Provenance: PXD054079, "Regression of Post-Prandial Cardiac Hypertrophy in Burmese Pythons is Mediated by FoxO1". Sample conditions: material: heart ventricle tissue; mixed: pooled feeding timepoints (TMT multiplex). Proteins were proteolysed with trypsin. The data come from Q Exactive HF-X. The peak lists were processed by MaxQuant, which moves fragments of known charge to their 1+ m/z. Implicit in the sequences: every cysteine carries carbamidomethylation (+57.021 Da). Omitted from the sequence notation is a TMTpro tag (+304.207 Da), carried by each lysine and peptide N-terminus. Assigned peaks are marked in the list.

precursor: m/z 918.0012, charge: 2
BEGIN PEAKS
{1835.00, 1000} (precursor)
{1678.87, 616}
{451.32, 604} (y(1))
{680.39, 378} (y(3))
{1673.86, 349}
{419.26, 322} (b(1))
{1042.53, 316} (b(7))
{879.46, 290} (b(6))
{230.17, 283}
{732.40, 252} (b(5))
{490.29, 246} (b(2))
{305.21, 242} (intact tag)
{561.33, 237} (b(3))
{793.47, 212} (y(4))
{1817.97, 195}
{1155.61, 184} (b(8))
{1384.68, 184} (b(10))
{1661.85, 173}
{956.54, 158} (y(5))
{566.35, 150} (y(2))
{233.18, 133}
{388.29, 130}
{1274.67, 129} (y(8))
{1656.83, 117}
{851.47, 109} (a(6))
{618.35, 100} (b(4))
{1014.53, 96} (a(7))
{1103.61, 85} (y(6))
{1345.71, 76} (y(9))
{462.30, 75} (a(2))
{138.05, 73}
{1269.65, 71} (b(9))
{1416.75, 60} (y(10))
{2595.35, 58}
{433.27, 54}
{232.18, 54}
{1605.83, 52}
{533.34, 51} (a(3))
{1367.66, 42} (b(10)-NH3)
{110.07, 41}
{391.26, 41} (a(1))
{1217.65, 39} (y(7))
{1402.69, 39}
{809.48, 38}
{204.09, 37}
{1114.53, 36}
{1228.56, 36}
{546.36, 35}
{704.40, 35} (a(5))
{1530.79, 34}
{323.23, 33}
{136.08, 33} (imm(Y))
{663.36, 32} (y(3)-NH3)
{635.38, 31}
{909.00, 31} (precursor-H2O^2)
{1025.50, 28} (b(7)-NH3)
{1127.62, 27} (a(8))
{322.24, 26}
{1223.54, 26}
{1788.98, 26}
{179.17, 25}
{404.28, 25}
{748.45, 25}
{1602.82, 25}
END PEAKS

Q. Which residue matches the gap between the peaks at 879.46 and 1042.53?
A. Spacing 163.07 -> tyrosine (Y), residue mass 163.06.

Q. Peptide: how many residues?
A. The peptide is 11 residues long.

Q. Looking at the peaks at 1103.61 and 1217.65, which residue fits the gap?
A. Spacing 114.04 -> asparagine (N), residue mass 114.04.

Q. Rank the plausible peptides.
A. NAAGNFYINDK
Conf.: near certain